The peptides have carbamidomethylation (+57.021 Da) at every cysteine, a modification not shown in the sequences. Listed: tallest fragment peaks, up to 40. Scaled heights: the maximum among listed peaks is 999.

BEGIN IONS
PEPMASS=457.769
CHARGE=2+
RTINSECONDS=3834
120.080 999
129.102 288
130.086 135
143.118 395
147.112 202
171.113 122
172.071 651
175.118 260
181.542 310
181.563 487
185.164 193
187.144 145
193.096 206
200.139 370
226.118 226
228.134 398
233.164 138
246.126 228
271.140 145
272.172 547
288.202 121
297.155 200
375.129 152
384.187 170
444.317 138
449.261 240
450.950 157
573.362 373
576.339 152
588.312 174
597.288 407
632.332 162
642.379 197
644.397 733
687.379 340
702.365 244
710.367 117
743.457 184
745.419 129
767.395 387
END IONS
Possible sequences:
#1 GNVAELALK (confidence 0.99)
Modifications: none; Molecular formula: C40H71N11O13; Calculated mass: 913.5233 Da; Cleavages seen: 5 of 8; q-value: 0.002; From protein: Nuclear autoantigenic sperm protein (Nasp, Q99MD9); Residues: 649-657; Organism: Mus musculus; Precursor neutral mass: 913.523 Da; Cleavage: one end was not made by the enzyme; Order not shown by the fragments: G1-N2, L6-L8
Annotated peaks: 129.102 y1-H2O+, 130.086 y1-NH3+, 147.112 y1+, 172.071 b2+, 271.140 b3+, 444.317 y4+, 573.362 y5+, 644.397 y6+

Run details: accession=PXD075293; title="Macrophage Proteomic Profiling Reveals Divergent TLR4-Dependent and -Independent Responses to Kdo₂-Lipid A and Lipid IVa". Derived from Mus musculus. Recorded for this sample: strain: immortalized bone-marrow-derived macrophages (iBMDM); material: cells; genotype: wild type; treatment: Pam3CSK4 priming then transfected Kdo2-lipid A (double stimulation); time: 6 h priming then 24 h transfection. enzyme=trypsin. The mass spectrometer used was LTQ Orbitrap Elite, with HCD as the fragmentation method.